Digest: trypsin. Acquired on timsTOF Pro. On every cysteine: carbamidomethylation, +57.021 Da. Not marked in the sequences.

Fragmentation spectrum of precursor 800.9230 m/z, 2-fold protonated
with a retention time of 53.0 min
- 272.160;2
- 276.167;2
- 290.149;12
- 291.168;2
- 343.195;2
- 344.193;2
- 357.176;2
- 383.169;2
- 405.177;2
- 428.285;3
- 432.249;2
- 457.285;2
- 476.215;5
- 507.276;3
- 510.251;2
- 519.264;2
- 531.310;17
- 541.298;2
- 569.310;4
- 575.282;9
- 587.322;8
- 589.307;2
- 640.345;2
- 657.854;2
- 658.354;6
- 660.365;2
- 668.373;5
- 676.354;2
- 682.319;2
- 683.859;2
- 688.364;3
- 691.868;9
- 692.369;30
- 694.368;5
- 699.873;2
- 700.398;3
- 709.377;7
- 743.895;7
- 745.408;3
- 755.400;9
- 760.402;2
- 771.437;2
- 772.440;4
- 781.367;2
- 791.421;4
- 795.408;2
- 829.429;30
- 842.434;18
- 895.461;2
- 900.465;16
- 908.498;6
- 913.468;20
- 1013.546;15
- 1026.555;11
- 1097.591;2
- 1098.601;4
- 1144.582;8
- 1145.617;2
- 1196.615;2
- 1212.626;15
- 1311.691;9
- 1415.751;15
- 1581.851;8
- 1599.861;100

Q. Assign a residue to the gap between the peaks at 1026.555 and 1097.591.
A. Observed difference: 71.036. Matching residue: alanine (A). Residue mass: 71.037.

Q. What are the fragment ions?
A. 531.310 is y_5, 668.373 is y_6 +H, 755.400 is y_7 +S, 842.434 is y_8 +S, 913.468 is y_9 +A, 1026.555 is y_10 +L, 1097.591 is y_11 +A, 1212.626 is y_12 +D, 1311.691 is y_13 +V, 691.868 is y_14^2 +A, 290.149 is b_3 +AFA, 575.282 is b_6 +VDA, 688.364 is b_7 +L, 895.461 is y_9-18, 660.365 is a_7, 272.160 is LAS internal, 357.176 is AVDA internal, 383.169 is ASSH internal

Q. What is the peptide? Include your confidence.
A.
1. AFAVDALASSHPLSSK	confident, 99%
Likely co-fragmented peptide: IATGLMLAHPYGVTR (2+), giving 276.167 is y_2, 343.195 is b_4, 587.322 is b_6, 692.369 is y_6, 771.437 is b_8, 829.429 is y_7, 900.465 is y_8, 908.498 is b_9, 1013.546 is y_9, 1144.582 is y_10